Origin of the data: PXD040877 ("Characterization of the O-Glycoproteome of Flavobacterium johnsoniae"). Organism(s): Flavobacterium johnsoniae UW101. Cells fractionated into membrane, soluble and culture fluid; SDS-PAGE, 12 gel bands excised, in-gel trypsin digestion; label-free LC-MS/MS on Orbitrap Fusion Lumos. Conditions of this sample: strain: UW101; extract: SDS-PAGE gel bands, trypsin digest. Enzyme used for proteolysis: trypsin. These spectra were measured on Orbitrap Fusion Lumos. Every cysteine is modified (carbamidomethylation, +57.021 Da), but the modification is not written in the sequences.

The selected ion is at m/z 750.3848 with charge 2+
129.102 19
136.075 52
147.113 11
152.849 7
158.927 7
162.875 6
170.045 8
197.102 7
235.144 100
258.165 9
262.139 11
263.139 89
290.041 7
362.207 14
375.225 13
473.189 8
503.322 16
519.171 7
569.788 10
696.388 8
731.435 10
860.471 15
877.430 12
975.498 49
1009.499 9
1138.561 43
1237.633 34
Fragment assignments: a2 (235.14); b2 (263.14); imm. Y (136.08); y8 (975.50); y9 (1138.56); y10 (1237.63); y1-H2O (129.10); y4 (503.32); y7 (860.47); b3 (362.21); y3 (375.23); y2 (262.14); y1 (147.11); y9²⁺ (569.79); y6 (731.44); internal N(deam)EEV (473.19)
Suggested sequence: YVVYN(deam)EEVKIDK
Probability correct: 99%
Runners-up: n/a
Mods: deamidation on N5; Molecular formula: C69H106N14O23; Error: -0.3 ppm; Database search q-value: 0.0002; Organism: Flavobacterium johnsoniae; Order taken from the database: Y1-V2, E7-V8